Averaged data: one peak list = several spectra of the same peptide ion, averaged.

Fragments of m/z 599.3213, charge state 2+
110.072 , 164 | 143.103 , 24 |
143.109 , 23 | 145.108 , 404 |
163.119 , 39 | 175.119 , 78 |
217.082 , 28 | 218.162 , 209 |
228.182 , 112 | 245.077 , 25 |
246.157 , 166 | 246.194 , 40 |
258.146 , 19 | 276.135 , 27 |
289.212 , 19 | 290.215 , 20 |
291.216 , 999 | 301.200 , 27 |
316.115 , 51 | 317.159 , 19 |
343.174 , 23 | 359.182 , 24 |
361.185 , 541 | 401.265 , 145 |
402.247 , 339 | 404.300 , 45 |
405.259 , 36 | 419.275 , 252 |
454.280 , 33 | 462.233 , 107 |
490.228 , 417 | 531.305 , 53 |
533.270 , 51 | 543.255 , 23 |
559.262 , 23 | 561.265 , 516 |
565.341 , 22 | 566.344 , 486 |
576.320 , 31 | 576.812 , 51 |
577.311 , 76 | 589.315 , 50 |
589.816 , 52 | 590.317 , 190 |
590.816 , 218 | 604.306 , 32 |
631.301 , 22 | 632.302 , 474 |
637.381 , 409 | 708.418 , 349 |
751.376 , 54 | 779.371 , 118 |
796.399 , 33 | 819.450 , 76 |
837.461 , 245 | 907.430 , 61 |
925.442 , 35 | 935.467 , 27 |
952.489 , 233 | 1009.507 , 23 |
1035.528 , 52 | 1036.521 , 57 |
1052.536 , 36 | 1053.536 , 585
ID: [+144.1021]-TDEAAFQK[+144.1021], very high
Modified residues: an iTRAQ 4-plex tag on the N-terminus and an iTRAQ 4-plex tag on K8; Explained intensity: 79%
Annotated peaks: 291.216 -> y1, 419.275 -> y2, 566.344 -> y3, 637.381 -> y4, 708.418 -> y5, 837.461 -> y6, 952.489 -> y7, 246.157 -> b1, 361.185 -> b2, 490.228 -> b3, 561.265 -> b4, 632.302 -> b5, 779.371 -> b6, 907.430 -> b7, 401.265 -> y2-H2O, 402.247 -> y2-NH3, 819.450 -> y6-H2O, 935.467 -> y7-NH3, 343.174 -> b2-H2O, 543.255 -> b4-H2O, 218.162 -> a1, 462.233 -> a3, 533.270 -> a4, 604.306 -> a5, 751.376 -> a6, 590.317 -> precursor-H2O(2+), 590.816 -> precursor-NH3(2+), 217.082 -> int DE-CO, 245.077 -> int DE, 276.135 -> int FQ, 316.115 -> int DEA, 145.108 -> cleaved tag

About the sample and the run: Sample source (organism): Plasmodium falciparum. Fragmentation mode: HCD.